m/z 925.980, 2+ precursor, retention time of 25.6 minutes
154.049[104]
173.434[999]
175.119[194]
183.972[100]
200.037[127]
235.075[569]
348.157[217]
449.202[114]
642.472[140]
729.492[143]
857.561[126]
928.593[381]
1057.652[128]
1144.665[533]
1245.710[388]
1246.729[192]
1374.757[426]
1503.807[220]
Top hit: SM(+15.99)LEETSEAQSIIIKR 99%
Mods: oxidation on M2; Calculated monoisotopic mass: 1849.9455 Da; Matched intensity: 68%; Source protein: Endonuclease MutS2 (mutS2, Q189Q3); Organism: Clostridioides difficile; Measured neutral mass: 1849.945 Da; Order not shown by the fragments: S1-M2, I12-K15
Matched peaks: 175.119 y1 +R; 642.472 y5; 729.492 y6 +S; 857.561 y7 +Q; 928.593 y8 +A; 1057.652 y9 +E; 1144.665 y10 +S; 1245.710 y11 +T; 1374.757 y12 +E; 1503.807 y13 +E; 235.075 b2 +SM(+15.99); 348.157 b3 +L

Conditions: Organism of origin: Clostridioides difficile 630. The sample: strain: 630; material: cell lysate; extract: RNA-bait pull-down eluate (streptavidin beads). The protein sample was treated with trypsin for digestion. Mass spectrometer: Orbitrap Fusion. Fragmentation method: HCD.